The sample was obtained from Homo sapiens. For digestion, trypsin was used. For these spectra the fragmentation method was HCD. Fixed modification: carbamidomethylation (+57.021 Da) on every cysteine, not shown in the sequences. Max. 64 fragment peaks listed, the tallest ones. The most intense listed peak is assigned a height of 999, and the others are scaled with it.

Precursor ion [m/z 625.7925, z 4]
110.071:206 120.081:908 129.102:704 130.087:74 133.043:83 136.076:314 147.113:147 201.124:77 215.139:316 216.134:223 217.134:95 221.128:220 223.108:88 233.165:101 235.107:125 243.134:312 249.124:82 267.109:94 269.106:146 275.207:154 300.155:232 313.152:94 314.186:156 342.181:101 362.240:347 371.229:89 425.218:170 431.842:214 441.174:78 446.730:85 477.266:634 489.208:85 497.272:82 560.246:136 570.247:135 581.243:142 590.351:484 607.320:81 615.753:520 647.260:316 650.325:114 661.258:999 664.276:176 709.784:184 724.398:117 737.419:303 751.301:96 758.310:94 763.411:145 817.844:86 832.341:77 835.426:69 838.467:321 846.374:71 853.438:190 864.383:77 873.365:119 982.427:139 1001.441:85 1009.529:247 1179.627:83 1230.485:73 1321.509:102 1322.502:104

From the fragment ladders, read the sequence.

The precursor has m/z 625.7925 and charge 4+, which gives a neutral mass of 2499.141 Da.

Series: y; read from: C-terminus; start: water plus a proton (19.018):
y1 147.113: +128.095 = K
y2 275.207: +128.094 = K
y3 362.240: +87.033 = S
y4 477.266: +115.026 = perhaps D
y5 590.351: +113.085 = L/I
y6 737.419: +147.068 = F
y7 838.467: +101.048 = T
Subtracting the last y ion from MH+: 1661.68 = an unresolved gap

b-ion series, N-terminus onward, starting at 1.007 (a proton):
b? 664.276: +663.269 = an unresolved gap
b? 751.301: +87.025 = S
b? 864.383: +113.082 = L/I
b? 1001.441: +137.058 = H
b? 1321.509: +320.068 = perhaps C(+57.02) + C(+57.02)

Joining the ladders at b 1321.509 and y 838.467: 341.18 = an unresolved gap

These steps get as far as [663.269]SLH[320.068][341.18]TFL[115.026]SKK, leaving the gaps open. L is written for L/I.

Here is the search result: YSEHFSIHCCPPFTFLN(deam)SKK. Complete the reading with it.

663.269 Da is YSEHF, whose residues add up to 663.265.
320.068 Da is C(cam)C(cam), whose residues add up to 320.061.
341.18 Da is PPF, whose residues add up to 341.174.
115.026 Da is N(deam), whose residues add up to 115.027.
Its calculated mass is 2499.135 Da, and the precursor gives 2499.141.

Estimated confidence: 0.99
Marked peaks: 110.07 [imm(H)]; 120.08 [imm(F)]; 129.10 [y1-H2O]; 130.09 [y1-NH3]; 133.04 [imm(C(cam))]; 136.08 [imm(Y)]; 147.11 [y1]; 201.12 [int(SI)]; 216.13 [int(SK)]; 221.13 [int(FT-CO)]; 223.11 [a2]; 235.11 [int(FS)]; 249.12 [int(FT)]; 267.11 [int(EH)]; 275.21 [y2]; 342.18 [int(PPF)]; 362.24 [y3]; 441.17 [b10^3]; 477.27 [y4]; 581.24 [b9^2]; 590.35 [y5]; 661.26 [b10^2]; 664.28 [b5]; 709.78 [b11^2]; 737.42 [y6]; 751.30 [b6]; 758.31 [b12^2]; 838.47 [y7]; 846.37 [b7-H2O]; 864.38 [b7]; 873.37 [b14-H2O^2]; 1001.44 [b8]; 1321.51 [b10]; 1322.50 [b10 M+1]